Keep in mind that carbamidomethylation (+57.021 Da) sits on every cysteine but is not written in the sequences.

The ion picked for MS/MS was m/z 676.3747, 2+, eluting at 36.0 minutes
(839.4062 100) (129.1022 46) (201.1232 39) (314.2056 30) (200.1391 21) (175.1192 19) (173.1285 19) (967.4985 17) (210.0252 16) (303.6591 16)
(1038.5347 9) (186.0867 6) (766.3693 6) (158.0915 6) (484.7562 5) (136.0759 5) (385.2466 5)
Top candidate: SLLAKPSSMYVR - 0.90
Modified residues: none; Precursor error: +1.4 ppm; Cleavages seen: 5 of 11; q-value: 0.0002; Precursor neutral mass: 1350.735 Da
Fragment matches: [(136.0759, "imm(Y)"), (158.0915, "y1-17"), (173.1285, "a2"), (175.1192, "y1"), (200.1391, "AK internal"), (201.1232, "b2"), (314.2056, "b3"), (385.2466, "b4"), (839.4062, "y7"), (967.4985, "y8"), (1038.5347, "y9")]

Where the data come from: The specimen is from Burkholderia sp. H5.7(2011). Two Burkholderia strains isolated from uranium-contaminated soil were grown in microcosms with or without uranyl nitrate to study how they cope with uranium stress. Cell proteomes from treated and untreated cultures at day 1, the time of maximum uranium depletion, were compared by label-free shotgun proteomics alongside genome sequencing. Recorded for this sample: strain: SRS-46; genome: SAMN08567954; material: cells; treatment: untreated (no uranium); dose: 0 µM uranium; time: 1 day; medium: 4 M medium with 0.04% yeast extract. Digestion protease: trypsin. Spectrometer: Q Exactive.